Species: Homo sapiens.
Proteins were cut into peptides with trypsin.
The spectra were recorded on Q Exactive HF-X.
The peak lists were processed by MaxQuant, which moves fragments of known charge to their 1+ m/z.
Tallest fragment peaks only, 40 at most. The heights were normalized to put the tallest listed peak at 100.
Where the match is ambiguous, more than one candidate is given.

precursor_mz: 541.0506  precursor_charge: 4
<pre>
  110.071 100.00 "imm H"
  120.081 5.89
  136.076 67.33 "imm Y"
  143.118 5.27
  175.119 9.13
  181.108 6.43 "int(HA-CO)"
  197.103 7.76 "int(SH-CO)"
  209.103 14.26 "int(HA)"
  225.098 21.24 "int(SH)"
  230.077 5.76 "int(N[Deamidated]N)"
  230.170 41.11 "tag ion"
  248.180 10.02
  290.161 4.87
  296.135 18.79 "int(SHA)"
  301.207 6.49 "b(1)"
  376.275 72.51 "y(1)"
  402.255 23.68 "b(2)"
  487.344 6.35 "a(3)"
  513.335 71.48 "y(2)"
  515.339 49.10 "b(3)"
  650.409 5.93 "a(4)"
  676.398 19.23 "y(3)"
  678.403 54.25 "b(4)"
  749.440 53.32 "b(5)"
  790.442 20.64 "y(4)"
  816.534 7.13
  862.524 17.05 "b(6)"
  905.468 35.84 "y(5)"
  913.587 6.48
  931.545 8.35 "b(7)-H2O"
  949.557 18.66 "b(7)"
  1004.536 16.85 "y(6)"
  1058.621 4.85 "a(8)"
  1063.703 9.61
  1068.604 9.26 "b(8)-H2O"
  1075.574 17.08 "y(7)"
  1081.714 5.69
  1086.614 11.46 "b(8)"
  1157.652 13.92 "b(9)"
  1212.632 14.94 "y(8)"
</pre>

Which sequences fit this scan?
[TMT6plex]-ATLYALSHAVN[Deamidated]NYHK[TMT6plex] (0.95)

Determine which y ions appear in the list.
y1, y2, y3, y4, y5, y6, y7 and y8.